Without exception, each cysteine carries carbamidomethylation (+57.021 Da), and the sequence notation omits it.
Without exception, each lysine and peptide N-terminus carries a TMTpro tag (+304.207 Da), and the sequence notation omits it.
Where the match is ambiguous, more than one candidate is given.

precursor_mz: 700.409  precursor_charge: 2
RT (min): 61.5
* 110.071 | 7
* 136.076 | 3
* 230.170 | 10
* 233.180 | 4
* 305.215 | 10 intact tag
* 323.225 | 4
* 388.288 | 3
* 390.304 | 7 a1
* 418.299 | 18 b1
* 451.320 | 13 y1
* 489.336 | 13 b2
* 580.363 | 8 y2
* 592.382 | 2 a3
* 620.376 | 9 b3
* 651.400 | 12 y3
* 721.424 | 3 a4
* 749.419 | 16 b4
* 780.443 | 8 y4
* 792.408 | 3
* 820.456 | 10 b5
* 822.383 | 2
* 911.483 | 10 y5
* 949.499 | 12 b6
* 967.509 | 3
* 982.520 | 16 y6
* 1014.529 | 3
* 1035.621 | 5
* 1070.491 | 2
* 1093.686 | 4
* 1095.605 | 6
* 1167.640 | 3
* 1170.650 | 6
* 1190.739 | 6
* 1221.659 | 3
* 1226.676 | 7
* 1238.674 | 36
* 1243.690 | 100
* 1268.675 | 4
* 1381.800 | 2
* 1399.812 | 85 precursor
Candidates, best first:
1. LAMEAEK, firm, 99%
Formula: C49[13C]14H108N10[15N]4O18S; Calculated monoisotopic mass: 1398.8038 Da

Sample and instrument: The sample was taken from Rattus norvegicus. Experimental condition: material: hippocampus; time: young adult (8 weeks old at start); tmt mix: ethanol gavage and water gavage rats; fraction: 3. Proteins were proteolysed with trypsin. Source instrument: Q Exactive HF.